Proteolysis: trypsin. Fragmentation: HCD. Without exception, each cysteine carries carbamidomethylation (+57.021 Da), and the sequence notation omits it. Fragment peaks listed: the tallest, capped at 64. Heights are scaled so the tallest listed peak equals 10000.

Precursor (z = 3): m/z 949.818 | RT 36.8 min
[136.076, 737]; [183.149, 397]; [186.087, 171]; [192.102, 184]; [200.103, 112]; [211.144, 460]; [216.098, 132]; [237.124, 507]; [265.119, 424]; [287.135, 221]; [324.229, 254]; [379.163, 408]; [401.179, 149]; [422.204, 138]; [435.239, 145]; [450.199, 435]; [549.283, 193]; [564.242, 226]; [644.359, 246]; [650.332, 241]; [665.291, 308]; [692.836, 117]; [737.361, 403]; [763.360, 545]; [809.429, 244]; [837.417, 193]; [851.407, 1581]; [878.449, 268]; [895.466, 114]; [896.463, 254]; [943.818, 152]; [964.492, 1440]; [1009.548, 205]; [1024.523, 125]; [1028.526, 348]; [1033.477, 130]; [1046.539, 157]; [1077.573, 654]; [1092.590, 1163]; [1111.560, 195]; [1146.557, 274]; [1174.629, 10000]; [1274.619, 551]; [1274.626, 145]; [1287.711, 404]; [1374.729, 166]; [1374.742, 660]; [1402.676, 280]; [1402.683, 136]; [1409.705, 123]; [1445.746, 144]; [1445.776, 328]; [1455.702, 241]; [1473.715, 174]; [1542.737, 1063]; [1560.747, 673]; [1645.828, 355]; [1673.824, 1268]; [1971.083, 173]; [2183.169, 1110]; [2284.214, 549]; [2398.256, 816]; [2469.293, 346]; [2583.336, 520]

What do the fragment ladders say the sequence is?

The neutral mass is 2846.432 Da for the 3+ precursor at m/z 949.818.

The y ladder begins at 19.018 (water plus a proton) and is read from the C-terminus:
y(n) 435.239: +416.221 = unidentified residues
y(n) 549.283: +114.044 = N
y(n) 650.332: +101.049 = T
y(n) 851.407: +201.075 = a mass that would fit N + S
y(n) 964.492: +113.085 = L/I
y(n) 1077.573: +113.081 = L/I
y(n) 1174.629: +97.056 = P
y(n) 1287.711: +113.082 = L/I
y(n) 1374.742: +87.031 = S
y(n) 1445.776: +71.034 = A
y(n) 1971.083: +525.307 = unidentified residues
y(n) 2183.169: +212.086 = a mass that would fit D + P
y(n) 2284.214: +101.045 = T
y(n) 2398.256: +114.042 = N
y(n) 2469.293: +71.037 = A
y(n) 2583.336: +114.043 = N
Difference between MH+ and the last y ion: 264.10 = a mass that would fit T + Y

Start at 1.007 (a proton) and follow the b series from the N-terminus:
b2 265.119: +264.112 = a mass that would fit T + Y
b3 379.163: +114.044 = N
b4 450.199: +71.036 = A
b5 564.242: +114.043 = N
b6 665.291: +101.049 = T
b(n) 1033.477: +368.186 = unidentified residues
b(n) 1146.557: +113.080 = L/I
b(n) 1274.619: +128.062 = Q
b(n) 1402.676: +128.057 = Q
b(n) 1473.715: +71.039 = A
b(n) 1560.747: +87.032 = S
b(n) 1673.824: +113.077 = L/I

Between the cleavages of b 1033.477 and y 1971.083, by the precursor mass: 156.11 = R

Combined: <gap 264.112>NANT<gap 212.086>RLQQASLPLL<gap 201.075>TN<gap 416.221>. These steps give only the mass of each gap. Any L could be I.

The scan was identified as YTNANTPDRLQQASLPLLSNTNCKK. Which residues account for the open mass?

264.112: YT, 264.111 by calculation
212.086: PD, 212.080 by calculation
201.075: SN, 201.075 by calculation
416.221: C[Carbamidomethyl]KK, 416.221 by calculation
Peptide mass: 2846.434 Da (calculated).

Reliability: 0.99
Peak identities: y3 (435.239), y4 (549.283), y5 (650.332), y7 (851.407), y8 (964.492), y9 (1077.573), y10 (1174.629), y11 (1287.711), y11^2 (644.359), y12 (1374.742), y13 (1445.776), y17 (1971.083), y19 (2183.169), y20 (2284.214), y21 (2398.256), y22 (2469.293), y23 (2583.336), y24^3 (895.466), b2 (265.119), b3 (379.163), b4 (450.199), b5 (564.242), b6 (665.291), b9 (1033.477), b10 (1146.557), b11 (1274.619), b12 (1402.676), b13 (1473.715), b13^2 (737.361), b14 (1560.747), b15 (1673.824), b15^2 (837.417), b12-18^2 (692.836), b13-18 (1455.702), b14-18 (1542.737), a2 (237.124), a4 (422.204), a15 (1645.828), parent-18^3 (943.818), internal-LP-28 (183.149), internal-NA (186.087), internal-QA (200.103), internal-LP (211.144), internal-TN (216.098), internal-TNA (287.135), internal-LPL (324.229), internal-TNAN (401.179), immonium Y (136.076)